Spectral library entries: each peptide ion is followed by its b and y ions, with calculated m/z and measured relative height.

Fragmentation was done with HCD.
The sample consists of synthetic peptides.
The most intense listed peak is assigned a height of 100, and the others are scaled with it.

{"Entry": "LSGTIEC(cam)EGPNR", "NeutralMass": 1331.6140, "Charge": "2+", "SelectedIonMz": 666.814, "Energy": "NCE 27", "mz": [1219.537,1158.510,1132.505,1075.484,974.436,947.414,890.392,861.352,761.350,732.309,610.272,572.279,566.756,538.245,487.722,472.277,443.236,431.180,386.215,359.193,289.162,258.145,201.123,175.119], "intensity": [16.4,0.9,32.2,9.6,44.2,1.2,2.4,100.0,0.7,53.0,17.2,17.9,11.8,3.4,7.7,7.0,37.1,1.9,12.8,24.6,1.1,2.9,21.3,5.3], "assignment": ["y11","b11","y10","y9","y8","b9","b8","y7","b7","y6","y11²⁺","y5","y10²⁺","y9²⁺","y8²⁺","b5","y4","y7²⁺","y3","b4","y2","b3","b2","y1"]}

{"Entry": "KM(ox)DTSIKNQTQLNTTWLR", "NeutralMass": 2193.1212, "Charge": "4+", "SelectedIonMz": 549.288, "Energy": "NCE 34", "mz": [903.505,820.423,790.421,702.861,692.328,676.378,646.319,582.290,579.244,575.330,574.289,531.766,492.212,474.282,467.737,391.165,388.529,288.203,288.169,276.138,237.645,175.119], "intensity": [23.5,8.1,67.0,9.1,31.1,58.6,24.1,31.3,20.8,66.5,14.3,17.5,11.3,99.2,9.7,11.1,8.2,55.5,9.7,7.9,4.6,100.0], "assignment": ["y7","b7","y6","b12²⁺","b6","y5","b11²⁺","b10²⁺","b5","y4","b15³⁺","b9²⁺","b4","y3","b8²⁺","b3","b10³⁺","y2","y4²⁺","b2","y3²⁺","y1"]}

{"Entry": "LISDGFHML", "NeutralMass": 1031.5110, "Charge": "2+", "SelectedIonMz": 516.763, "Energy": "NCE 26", "mz": [919.434,806.350,719.318,604.291,400.201,227.175,132.102], "intensity": [8.5,100.0,7.3,9.3,6.8,27.2,13.7], "assignment": ["y8","y7","y6","y5","y3","b2","y1"]}

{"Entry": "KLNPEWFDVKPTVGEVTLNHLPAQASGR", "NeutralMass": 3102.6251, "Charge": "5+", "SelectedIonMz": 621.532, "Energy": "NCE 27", "mz": [1257.663,1129.568,1084.573,1030.499,971.009,936.501,923.992,920.486,915.472,905.482,875.466,870.951,862.795,841.443,806.430,799.442,779.417,777.919,775.408,769.071,768.404,746.897,730.394,728.385,723.384,692.052,686.358,682.376,659.029,647.675,632.841,629.335,616.331,589.305,582.325,582.318,525.776,518.268,517.274,515.753,468.754,458.240,455.253,453.282,422.230,400.225,390.210,384.706,356.229,343.683,319.172,259.638,242.186,232.140,195.608,175.119,160.090], "intensity": [2.6,10.3,1.9,6.3,2.7,3.0,8.6,7.1,8.6,3.2,3.7,41.4,10.3,6.2,13.8,9.1,10.4,9.9,14.1,8.9,21.9,4.8,9.6,10.6,3.6,2.4,60.5,30.3,1.7,7.5,100.0,2.5,6.7,10.0,49.9,49.9,20.4,17.4,3.6,1.9,7.1,1.5,5.2,4.7,4.6,2.3,55.9,3.9,18.0,14.2,28.8,3.5,3.7,5.9,3.2,4.5,0.8], "assignment": ["b10","b9","b19²⁺","b8","b17²⁺","y9","y18²⁺","b16²⁺","b7","b24³⁺","y17²⁺","b15²⁺","b23³⁺","y23³⁺","b14²⁺","y8","y22³⁺","b13²⁺","y15²⁺","b20³⁺","b6","y14²⁺","y21³⁺","b12²⁺","b19³⁺","y20³⁺","y7","y13²⁺","y19³⁺","b17³⁺","y12²⁺","b10²⁺","y18³⁺","y6","b5","y11²⁺","y10²⁺","y5","y15³⁺","b8²⁺","y9²⁺","b7²⁺","y13³⁺","b4","y12³⁺","y8²⁺","y4","b6²⁺","b3","y7²⁺","y3","y5²⁺","b2","y2","y4²⁺","y1","y3²⁺"]}